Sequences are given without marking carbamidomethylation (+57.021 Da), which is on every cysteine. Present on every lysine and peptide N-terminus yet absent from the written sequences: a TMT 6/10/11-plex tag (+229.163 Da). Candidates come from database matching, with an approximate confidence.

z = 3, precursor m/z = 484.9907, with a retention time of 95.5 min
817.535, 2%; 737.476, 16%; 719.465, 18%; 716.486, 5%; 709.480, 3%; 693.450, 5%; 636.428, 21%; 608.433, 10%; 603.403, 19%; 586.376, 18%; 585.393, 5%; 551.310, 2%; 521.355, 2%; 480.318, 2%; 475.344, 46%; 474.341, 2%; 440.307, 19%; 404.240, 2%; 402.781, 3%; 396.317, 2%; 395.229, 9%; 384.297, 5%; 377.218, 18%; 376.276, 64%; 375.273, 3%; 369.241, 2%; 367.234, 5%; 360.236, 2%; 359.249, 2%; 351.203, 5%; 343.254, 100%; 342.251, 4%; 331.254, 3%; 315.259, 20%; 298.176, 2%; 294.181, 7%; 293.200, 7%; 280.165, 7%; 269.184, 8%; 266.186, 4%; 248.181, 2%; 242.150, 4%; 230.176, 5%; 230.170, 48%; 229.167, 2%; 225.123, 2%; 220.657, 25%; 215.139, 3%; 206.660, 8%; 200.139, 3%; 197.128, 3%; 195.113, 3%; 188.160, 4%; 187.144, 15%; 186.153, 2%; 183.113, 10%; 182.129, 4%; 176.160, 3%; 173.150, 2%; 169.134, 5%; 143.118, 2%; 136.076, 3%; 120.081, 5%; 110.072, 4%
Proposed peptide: LPPVTLQVK
Match probability: 99%
Molecular formula: C63[13C]8H123N13[15N]2O16
Mass error: +1.5 ppm
Intensity explained: 74%
Bond coverage: 7 of 8
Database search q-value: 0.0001
Protein: Ladinin-1 (LAD1, O00515)
Taxon: Homo sapiens
Order not shown by the fragments: P3-V4
Explained peaks: 343.254 b1, 376.276 y1, 230.170 tag ion, 475.344 y2, 636.428 b4, 315.259 a1, 440.307 b2, 603.403 y3, 586.376 y3-NH3, 719.465 b5-H2O, 737.476 b5, 187.144 internal TL-CO, 608.433 a4, 395.229 internal PPVT, 280.165 internal PVT-H2O, 294.181 internal PPV, 169.134 internal PV-CO, 716.486 y4, 585.393 y3-H2O, 242.150 internal LQ, 215.139 internal TL, 709.480 a5, 195.113 internal PP, 197.128 internal PV, 817.535 y5, 359.249 y1-NH3, 298.176 internal PVT

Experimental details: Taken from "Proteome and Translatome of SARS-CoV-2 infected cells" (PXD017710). Species of origin: Homo sapiens. Experimental condition: run type: fraction series; material: cells; fraction: 8. Peptides were produced with trypsin as the protease. Acquisition: HCD on Q Exactive HF.